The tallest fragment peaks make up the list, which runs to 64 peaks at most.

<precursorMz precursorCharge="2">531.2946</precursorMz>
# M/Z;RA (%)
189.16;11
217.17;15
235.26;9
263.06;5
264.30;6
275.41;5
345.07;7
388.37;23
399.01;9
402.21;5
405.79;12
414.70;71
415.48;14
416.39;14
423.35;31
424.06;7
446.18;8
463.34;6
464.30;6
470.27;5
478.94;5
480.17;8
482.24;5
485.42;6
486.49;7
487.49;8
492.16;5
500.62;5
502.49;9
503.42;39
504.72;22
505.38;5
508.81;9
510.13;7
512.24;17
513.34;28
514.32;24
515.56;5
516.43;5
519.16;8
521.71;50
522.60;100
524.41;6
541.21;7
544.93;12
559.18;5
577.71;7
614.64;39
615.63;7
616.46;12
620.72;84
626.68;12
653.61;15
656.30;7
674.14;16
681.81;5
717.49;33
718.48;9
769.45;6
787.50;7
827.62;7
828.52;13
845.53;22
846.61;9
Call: SEQTIDLKK
Confidence: 99%
Mods: none | Monoisotopic mass: 1060.5764 Da | Precursor error: -1.7 ppm | Explained intensity: 38% | Cleavages seen: 6 of 8 | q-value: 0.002 | Residues whose order the peaks leave open: S1-E2
Ions assigned:
prec-H2O^2	522.60
y4	503.42
y6	717.49
y7^2	423.35
y3	388.37
y7	845.53
b2	217.17
y7-NH3	828.52
y5	616.46
a2	189.16
y7 isotope	846.61
y6 isotope	718.48
b4	446.18
b5-H2O	541.21
b6-H2O	656.30
b3	345.07
y7-H2O	827.62
b7	787.50
b7-H2O	769.45
y4-H2O	485.42
b5	559.18

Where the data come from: Species listed for the study: Bathymodiolus thermophilus and Bathymodiolus azoricus. Sample details: material: gill tissue. enzyme=trypsin. MS2 resolution: low (0.5 m/z tolerance).